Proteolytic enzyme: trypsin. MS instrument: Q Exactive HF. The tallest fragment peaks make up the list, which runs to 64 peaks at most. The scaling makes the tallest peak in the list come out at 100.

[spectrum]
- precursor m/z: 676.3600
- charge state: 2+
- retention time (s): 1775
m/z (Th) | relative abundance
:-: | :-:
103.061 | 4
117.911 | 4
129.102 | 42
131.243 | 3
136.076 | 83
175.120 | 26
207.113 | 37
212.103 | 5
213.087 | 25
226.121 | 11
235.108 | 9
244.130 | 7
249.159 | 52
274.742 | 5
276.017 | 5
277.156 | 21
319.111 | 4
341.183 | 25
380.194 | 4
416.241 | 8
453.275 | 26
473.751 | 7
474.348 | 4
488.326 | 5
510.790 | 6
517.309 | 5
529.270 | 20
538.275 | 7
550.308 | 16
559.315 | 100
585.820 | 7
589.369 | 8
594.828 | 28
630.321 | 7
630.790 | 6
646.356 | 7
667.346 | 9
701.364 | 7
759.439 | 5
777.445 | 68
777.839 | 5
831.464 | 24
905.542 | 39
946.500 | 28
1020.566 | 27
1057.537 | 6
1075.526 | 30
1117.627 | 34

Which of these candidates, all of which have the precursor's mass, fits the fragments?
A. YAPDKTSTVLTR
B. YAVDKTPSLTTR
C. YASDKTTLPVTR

Choose A, YAPDKTSTVLTR. The b and y ion matches total 12 for A, 5 for B and 5 for C.

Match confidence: probable
Ion assignments: Y immonium = 136.076; y1 = 175.120; a2 = 207.113; PD internal = 213.087; b2 = 235.108; DK internal = 244.130; PDK internal = 341.183; y8++ = 453.275; y4 = 488.326; y9++ = 510.790; y10-H2O++ = 550.308; y10++ = 559.315; y11-H2O++ = 585.820; y5 = 589.369; y11++ = 594.828; y7-H2O = 759.439; y7 = 777.445; y8 = 905.542; y9 = 1020.566; y10 = 1117.627